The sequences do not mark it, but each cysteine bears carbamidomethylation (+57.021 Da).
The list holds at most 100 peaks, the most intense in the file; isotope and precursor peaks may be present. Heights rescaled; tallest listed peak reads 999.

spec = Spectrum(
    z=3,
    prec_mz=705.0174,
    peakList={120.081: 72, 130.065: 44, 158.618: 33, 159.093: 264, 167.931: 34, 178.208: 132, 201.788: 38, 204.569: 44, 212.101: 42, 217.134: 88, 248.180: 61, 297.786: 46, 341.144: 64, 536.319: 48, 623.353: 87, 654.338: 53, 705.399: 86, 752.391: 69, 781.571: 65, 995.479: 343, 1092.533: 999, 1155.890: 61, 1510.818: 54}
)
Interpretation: VGSSWFLPFPGADESVVYR
Posterior probability: 90%
Calculated mass: 2112.0316 Da
Mass error: -0.6 ppm
Bonds covered: 5 of 18
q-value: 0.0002
Protein match: Saccharopine dehydrogenase-like oxidoreductase (LOC113496382, A0A7E5VSQ4)
Organism: Trichoplusia ni
Precursor neutral mass: 2112.030 Da
Residues whose order the peaks leave open: V1-F9, G11-D13, V16-R19
Peak annotations:
immonium F	120.081
immonium W	159.093
internal PGAD	341.144
y4	536.319
y5	623.353
y6	752.391
y9	995.479
y10	1092.533

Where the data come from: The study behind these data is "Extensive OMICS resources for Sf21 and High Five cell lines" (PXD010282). The study covers Spodoptera frugiperda and Trichoplusia ni. The sample: strain: High Five; material: cells; extract: tryptic peptides, high pH reversed-phase prefractionated; method: MaxQuant Andromeda peak list, HCD FTMS. The proteins had been digested by trypsin. Peaks come from MaxQuant's processed lists, in which most multiply charged fragments are given as 1+.